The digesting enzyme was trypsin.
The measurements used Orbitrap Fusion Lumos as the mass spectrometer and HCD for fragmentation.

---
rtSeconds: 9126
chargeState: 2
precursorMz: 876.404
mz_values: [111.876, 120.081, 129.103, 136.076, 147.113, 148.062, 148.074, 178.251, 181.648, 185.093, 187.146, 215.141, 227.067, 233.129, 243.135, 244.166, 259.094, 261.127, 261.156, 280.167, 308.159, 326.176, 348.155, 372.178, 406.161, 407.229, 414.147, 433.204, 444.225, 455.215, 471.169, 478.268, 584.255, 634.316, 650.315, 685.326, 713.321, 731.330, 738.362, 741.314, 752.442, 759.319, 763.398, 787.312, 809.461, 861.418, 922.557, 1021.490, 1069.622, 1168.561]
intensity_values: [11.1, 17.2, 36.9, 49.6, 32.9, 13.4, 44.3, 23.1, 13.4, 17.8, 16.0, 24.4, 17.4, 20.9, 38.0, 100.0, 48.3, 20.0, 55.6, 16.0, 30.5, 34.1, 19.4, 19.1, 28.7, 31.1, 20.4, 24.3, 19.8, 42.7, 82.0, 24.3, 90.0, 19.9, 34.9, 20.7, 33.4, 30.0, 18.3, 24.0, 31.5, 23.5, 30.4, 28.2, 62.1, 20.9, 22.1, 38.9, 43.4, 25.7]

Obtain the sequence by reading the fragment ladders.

Precursor record: m/z 876.404 | charge 2+ | neutral mass 1750.793 Da.

Start at 19.018 (water plus a proton) and follow the y series from the C-terminus:
y1 147.113: +128.095 = K
y2 244.166: +97.053 = P
y3 407.229: +163.063 = Y
y4 478.268: +71.039 = A
y6 650.315: +172.047 = a gap (could be D + G, in either order)
y7 763.398: +113.083 = L/I
y9 1021.490: +258.092 = possibly E + E
y10 1168.561: +147.071 = F
Interval from the last y ion to the full peptide (MH+): 583.24 = a gap (residues unknown)

From a start of one proton (1.007), the b ions read from the N-terminal end:
b(n) 326.176: +325.169 = a gap (residues unknown)
b(n) 455.215: +129.039 = E
b(n) 584.255: +129.040 = E
b(n) 731.330: +147.075 = F

What the steps support is (325.169 Da)EEF(258.092 Da)L(172.047 Da)AYPK; they leave the rest open. Read L as L or I.

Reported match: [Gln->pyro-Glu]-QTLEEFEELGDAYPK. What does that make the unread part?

- [Gln->pyro-Glu]-QTL: calculated 325.164, observed 325.169
- EE: calculated 258.085, observed 258.092
- GD: calculated 172.048, observed 172.047
Calculated mass 1750.794 Da; observed 1750.793 Da.

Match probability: 0.99
What each peak is:
y1+ 147.113
y2+ 244.166
y3+ 407.229
y4+ 478.268
y6+ 650.315
y7+ 763.398
y9+ 1021.490
y10+ 1168.561
b3+ 326.176
b4+ 455.215
b5+ 584.255
b6+ 731.330
y1-H2O+ 129.103
b3-H2O+ 308.159
b6-H2O+ 713.321
a2+ 185.093
int(TL-CO) 187.146
int(TL) 215.141
int(LE) 243.135
int(EE) 259.094
int(LEE) 372.178
int(EEF) 406.161
imm F 120.081
imm Y 136.076